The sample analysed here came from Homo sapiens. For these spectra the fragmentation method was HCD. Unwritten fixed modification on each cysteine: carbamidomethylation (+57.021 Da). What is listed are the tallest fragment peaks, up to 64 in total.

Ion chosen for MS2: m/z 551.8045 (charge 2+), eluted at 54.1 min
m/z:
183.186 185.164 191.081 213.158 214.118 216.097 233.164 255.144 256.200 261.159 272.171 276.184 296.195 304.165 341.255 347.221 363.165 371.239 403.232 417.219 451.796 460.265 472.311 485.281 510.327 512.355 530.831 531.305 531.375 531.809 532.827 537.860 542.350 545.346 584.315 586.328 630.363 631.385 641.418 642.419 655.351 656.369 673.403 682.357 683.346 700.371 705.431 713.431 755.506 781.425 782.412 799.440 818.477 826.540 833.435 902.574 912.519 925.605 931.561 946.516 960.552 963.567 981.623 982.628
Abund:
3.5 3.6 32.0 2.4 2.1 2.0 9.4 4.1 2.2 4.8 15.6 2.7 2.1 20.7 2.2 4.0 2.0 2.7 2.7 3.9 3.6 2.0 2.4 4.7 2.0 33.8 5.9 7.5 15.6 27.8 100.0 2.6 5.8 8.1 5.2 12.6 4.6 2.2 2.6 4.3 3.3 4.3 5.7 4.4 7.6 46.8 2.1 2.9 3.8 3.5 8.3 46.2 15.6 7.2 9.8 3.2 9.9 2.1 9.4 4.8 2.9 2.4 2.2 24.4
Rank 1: (+43.01)-FIVNTNVPR - 0.99
Modifications: carbamylation on the N-terminus
Molecular formula: C49H79N15O14
Bonds covered: 7 of 8
From protein: Macrophage migration inhibitory factor (MIF, P14174)
Observed mass: 1101.594 Da
Interpreted peaks: b1 at 191.081; y2-NH3 at 255.144; y2 at 272.171; b2 at 304.165; y3 at 371.239; b3 at 403.232; y4 at 485.281; y5 at 586.328; y6-H2O at 682.357; y6-NH3 at 683.346; y6 at 700.371; y7-H2O at 781.425; y7-NH3 at 782.412; y7 at 799.440; y8 at 912.519